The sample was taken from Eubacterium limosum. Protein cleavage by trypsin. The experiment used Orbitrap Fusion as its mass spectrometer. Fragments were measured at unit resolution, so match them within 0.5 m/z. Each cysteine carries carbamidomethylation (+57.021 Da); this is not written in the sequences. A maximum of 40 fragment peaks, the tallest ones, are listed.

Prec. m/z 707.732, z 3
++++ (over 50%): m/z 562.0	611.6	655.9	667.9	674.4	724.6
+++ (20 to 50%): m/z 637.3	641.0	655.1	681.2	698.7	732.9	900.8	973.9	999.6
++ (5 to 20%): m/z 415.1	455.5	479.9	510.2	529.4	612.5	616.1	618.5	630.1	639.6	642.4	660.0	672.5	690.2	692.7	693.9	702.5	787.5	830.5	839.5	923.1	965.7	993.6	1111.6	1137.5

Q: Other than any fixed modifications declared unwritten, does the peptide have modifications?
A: Nope.

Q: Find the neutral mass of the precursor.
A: (m/z − 1.00728) × 3 = 2120.174 Da.

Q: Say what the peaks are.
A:
674.4 y6
787.5 y7
999.6 y9
655.9 y18+++
562.0 b10++
611.6 b11++
667.9 b12++
724.6 b13++
830.5 b15++
973.9 b18++
900.8 y8 or b17-H2O++

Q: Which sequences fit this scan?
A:
1) RPDNKGKNIVVLLPDTGER (99%)

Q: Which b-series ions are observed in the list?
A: b10, b11, b12, b13, b15 and b18.

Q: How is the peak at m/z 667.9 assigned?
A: Identity of m/z 667.9: b12++ - the first 12 residues (RPDNKGKNIVVL), charge 2+.